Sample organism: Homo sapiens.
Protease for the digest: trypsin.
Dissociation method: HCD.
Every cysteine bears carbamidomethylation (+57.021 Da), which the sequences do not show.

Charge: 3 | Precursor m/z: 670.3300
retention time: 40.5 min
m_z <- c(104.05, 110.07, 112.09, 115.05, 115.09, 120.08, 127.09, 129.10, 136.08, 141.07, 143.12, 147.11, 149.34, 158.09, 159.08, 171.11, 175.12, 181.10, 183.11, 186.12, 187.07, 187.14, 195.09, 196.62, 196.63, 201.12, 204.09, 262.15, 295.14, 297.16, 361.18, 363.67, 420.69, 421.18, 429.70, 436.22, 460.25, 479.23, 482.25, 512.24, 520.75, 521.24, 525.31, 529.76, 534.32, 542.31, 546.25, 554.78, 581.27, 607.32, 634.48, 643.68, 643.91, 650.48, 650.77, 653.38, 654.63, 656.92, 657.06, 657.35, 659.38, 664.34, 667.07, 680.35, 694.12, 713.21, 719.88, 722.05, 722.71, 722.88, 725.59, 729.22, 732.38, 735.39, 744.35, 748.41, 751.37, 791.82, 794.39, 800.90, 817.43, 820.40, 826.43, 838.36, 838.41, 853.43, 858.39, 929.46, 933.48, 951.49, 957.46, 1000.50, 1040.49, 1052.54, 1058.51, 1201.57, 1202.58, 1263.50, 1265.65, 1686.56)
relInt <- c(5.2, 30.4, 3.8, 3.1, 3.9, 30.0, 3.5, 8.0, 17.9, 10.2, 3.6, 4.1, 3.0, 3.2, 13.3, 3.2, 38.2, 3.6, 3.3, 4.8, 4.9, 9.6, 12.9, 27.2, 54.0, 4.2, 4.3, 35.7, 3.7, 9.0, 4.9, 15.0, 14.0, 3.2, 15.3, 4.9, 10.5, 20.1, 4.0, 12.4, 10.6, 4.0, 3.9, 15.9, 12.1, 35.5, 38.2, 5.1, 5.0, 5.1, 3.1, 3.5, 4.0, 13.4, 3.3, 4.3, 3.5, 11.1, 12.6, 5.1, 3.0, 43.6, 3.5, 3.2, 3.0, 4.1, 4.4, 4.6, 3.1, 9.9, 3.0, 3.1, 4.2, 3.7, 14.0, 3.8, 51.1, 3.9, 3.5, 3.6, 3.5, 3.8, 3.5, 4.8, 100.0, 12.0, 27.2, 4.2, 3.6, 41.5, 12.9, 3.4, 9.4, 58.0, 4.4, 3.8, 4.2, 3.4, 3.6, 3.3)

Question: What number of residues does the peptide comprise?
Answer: Its length is 18 residues.

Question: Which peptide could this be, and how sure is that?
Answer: M(ox)RNQPTNVTLSSGFVADR
Estimated confidence: fairly confident

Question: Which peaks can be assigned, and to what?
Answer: 175.12 -> y1 | 361.18 -> y3 | 181.10 -> y3^2 | 460.25 -> y4 | 607.32 -> y5 | 664.34 -> y6 | 751.37 -> y7 | 838.41 -> y8 | 951.49 -> y9 | 1052.54 -> y10 | 1265.65 -> y12 | 732.38 -> y14^2 | 853.43 -> y16^2 | 546.25 -> b4 | 744.35 -> b6 | 858.39 -> b7 | 429.70 -> b7^2 | 957.46 -> b8 | 479.23 -> b8^2 | 1058.51 -> b9 | 529.76 -> b9^2 | 158.09 -> y1-NH3 | 820.40 -> y8-H2O | 933.48 -> y9-H2O | 482.25 -> b4-CH4SO | 680.35 -> b6-CH4SO | 363.67 -> b6-H2O^2 | 794.39 -> b7-CH4SO | 420.69 -> b7-H2O^2 | 421.18 -> b7-NH3^2 | 1040.49 -> b9-H2O | 520.75 -> b9-H2O^2 | 521.24 -> b9-NH3^2 | 929.46 -> a8 | 143.12 -> int. VA-CO | 159.08 -> int. AD-CO | 171.11 -> int. VA | 183.11 -> int. VT-H2O | 187.07 -> int. AD | 201.12 -> int. VT | 104.05 -> immonium M | 112.09 -> immonium R-NH3 | 120.08 -> immonium F

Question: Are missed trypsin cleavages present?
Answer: n = 1; after R2.